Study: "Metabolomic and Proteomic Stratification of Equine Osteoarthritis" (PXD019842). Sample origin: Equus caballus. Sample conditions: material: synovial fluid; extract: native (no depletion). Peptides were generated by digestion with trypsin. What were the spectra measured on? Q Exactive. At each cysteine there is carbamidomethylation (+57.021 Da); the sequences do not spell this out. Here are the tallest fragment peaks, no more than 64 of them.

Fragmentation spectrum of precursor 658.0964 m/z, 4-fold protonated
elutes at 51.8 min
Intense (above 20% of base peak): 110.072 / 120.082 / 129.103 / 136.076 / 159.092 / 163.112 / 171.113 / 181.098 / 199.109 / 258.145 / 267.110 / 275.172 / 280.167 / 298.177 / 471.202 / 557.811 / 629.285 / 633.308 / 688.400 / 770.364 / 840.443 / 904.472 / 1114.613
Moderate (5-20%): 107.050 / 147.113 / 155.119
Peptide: HEFGWILPTVMGFPLSEGKLDQK - probable, 90%
Molecular formula: C123H185N29O33S
Mass error: +5.9 ppm
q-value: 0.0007
Peak annotations:
120.08	immonium F
110.07	immonium H
129.10	y1-H2O
1114.61	y10
770.36	b6
181.10	PT-H2O internal
258.15	y2-NH3
267.11	b2
199.11	PT internal
280.17	PTV-H2O internal
298.18	PTV internal
171.11	PT-CO internal
904.47	y8
633.31	PTVMGF internal
159.09	immonium W
471.20	b4
275.17	y2
557.81	y10^2+
688.40	y6
147.11	y1